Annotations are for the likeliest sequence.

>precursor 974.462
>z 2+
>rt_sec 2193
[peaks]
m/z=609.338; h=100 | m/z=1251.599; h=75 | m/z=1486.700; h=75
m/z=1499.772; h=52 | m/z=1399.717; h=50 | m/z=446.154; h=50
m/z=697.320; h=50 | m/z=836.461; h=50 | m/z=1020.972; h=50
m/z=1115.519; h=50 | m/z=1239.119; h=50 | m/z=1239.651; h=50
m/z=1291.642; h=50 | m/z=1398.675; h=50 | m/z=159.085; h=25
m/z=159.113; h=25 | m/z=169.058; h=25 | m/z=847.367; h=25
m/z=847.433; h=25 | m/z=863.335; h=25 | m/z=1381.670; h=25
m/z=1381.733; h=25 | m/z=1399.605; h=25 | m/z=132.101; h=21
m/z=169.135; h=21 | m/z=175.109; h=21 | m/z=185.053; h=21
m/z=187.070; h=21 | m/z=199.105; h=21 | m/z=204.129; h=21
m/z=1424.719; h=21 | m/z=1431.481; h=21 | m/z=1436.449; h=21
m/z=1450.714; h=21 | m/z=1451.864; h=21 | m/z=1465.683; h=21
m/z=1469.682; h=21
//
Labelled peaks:
b_2-H2O 169.058
b_2 187.070
y_5 609.338
b_6 697.320
y_7 836.461
y_10 1251.599
y_11-NH3 1381.670
y_11 1398.675
Interpretation: EGYLSFWNDNISYALR
ID confidence: fairly high, 90%
Modifications: none
Theoretical neutral mass: 1946.9163 Da
Bond coverage: 5 of 15
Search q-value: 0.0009
Neutral mass: 1946.909 Da
Order not shown by the fragments: E1-G2, Y3-S5, W7-D9, N10-I11, S12-R16

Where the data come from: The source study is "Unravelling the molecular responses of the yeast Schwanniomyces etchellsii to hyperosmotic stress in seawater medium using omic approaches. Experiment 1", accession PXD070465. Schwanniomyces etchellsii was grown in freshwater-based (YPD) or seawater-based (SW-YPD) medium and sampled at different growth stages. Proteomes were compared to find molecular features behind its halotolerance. Recorded for this sample: organism: Schwanniomyces etchellsii; strain: CECT 11406; material: yeast cells. Cleavage enzyme: trypsin. The spectra were recorded on TripleTOF 6600+.